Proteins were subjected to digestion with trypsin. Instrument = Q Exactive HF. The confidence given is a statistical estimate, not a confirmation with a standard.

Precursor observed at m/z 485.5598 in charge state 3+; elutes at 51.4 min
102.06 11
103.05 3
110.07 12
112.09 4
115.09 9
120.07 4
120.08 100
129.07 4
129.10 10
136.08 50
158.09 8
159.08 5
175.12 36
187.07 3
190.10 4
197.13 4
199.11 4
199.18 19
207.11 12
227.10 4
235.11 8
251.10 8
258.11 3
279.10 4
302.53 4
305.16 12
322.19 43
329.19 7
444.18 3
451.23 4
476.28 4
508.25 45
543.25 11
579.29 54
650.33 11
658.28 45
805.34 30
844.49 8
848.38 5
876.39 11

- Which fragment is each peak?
  y1+ at 175.12 | y2+ at 322.19 | y3+ at 451.23 | y4+ at 508.25 | y5+ at 579.29 | y6+ at 650.33 | b4+ at 444.18 | b5+ at 543.25 | b6+ at 658.28 | b7+ at 805.34 | b8+ at 876.39 | y1-NH3+ at 158.09 | y2-NH3+ at 305.16 | int AG at 129.07 | int GE-CO at 159.08 | int GE at 187.07 | int AGE at 258.11 | imm. E at 102.06 | imm. R-NH3 at 112.09 | imm. F at 120.08

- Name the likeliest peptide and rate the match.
  DGDRVDFAAGEFR
Estimated probability: 0.99
Next best: none

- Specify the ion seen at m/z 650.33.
  The ion at m/z 650.33 is y6+, corresponding to the last 6 residues (AAGEFR), charge 1+.

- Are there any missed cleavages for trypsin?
  Uncut after R4; total 1.

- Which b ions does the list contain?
  b4, b5, b6, b7 and b8.

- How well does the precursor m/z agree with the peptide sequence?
  Calculation gives m/z 485.5601, hence an error of -0.7 ppm.